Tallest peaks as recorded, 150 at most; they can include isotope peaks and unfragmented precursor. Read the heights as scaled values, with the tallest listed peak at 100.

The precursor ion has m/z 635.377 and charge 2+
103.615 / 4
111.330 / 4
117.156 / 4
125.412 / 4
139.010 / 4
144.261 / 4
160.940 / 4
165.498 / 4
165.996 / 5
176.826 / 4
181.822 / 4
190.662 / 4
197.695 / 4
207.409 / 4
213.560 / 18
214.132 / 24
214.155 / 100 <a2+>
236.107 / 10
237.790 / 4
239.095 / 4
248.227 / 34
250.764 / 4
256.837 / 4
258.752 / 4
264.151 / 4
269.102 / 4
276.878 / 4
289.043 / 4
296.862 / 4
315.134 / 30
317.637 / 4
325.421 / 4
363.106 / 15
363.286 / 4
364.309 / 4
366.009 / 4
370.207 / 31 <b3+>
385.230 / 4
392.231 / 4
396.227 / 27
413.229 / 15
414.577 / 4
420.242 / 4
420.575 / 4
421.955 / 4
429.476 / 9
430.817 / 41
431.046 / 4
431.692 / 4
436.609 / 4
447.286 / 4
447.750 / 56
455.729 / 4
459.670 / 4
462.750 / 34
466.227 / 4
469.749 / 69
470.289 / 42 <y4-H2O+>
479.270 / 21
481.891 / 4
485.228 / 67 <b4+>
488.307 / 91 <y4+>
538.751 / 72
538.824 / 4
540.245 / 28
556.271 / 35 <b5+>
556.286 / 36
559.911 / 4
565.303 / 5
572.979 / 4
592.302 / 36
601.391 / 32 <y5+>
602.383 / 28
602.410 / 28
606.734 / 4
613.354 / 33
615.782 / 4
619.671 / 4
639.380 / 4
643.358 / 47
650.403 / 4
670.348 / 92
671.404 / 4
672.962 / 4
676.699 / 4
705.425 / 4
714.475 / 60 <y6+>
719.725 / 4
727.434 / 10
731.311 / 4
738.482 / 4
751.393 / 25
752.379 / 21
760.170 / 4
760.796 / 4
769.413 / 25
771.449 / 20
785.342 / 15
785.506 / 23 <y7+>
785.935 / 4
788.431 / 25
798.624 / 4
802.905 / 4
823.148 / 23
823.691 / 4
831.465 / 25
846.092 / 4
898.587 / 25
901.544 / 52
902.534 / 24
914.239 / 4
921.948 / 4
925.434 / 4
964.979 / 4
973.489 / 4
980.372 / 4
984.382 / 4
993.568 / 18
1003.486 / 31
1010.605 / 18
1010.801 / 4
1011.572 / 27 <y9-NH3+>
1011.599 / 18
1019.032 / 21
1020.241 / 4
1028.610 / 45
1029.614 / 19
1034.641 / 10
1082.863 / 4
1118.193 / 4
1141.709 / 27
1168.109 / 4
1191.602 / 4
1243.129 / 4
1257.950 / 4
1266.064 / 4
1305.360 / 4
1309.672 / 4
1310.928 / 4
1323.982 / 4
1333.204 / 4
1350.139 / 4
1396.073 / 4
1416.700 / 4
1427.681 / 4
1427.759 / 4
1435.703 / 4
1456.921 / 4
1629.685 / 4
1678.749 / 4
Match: [Carbamidomethyl]-AIQDAILEVLK [leaning]
Neutral mass: 1268.739 Da

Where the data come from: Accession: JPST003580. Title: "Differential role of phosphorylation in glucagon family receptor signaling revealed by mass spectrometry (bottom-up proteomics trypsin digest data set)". This sample is of Homo sapiens origin. Conditions of this sample: strain: FreeStyle 293-F; material: cells; treatment: vehicle (DMSO); time: 10 min. Proteolysis: trypsin.